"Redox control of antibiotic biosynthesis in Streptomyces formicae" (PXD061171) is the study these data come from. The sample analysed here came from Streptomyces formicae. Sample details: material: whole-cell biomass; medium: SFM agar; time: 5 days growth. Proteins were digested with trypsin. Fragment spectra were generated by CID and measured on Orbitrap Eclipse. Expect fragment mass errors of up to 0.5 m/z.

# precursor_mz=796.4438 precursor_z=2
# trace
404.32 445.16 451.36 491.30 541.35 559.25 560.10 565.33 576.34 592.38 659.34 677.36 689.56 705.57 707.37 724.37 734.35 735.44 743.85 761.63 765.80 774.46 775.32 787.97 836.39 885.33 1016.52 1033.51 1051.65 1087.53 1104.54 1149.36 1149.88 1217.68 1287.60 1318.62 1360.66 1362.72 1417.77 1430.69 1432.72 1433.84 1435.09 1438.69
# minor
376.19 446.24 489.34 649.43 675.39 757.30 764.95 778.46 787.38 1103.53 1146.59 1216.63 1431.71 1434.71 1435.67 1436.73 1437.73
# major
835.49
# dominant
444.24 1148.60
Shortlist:
1. [TMTpro]-AISMQPTDGLVR | 99%
Modifications: a TMTpro tag on the N-terminus
Chemical formula: C62[13C]7H119N17[15N]2O21S
Precursor error: +0.4 ppm
Explained intensity: 51%
Backbone bonds with an ion: 9 of 11
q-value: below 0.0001
Measured neutral mass: 1590.873 Da
Order not fixed by the main ion series: P6-T7, G9-L10
Fragment matches:
  376.19 b(1)
  444.24 y(4)
  445.16 y(4) M+1
  489.34 b(2)
  541.35 y(5)-H2O
  559.25 y(5)
  560.10 y(5) M+1
  576.34 b(3)
  707.37 b(4)
  757.30 y(7)
  787.38 precursor-H2O++
  835.49 b(5)
  836.39 b(5) M+1
  1033.51 b(7)
  1103.53 y(10)
  1104.54 y(10) M+1
  1148.60 b(8)
  1216.63 y(11)
  1217.68 y(11) M+1
  1318.62 b(10)
  1417.77 b(11)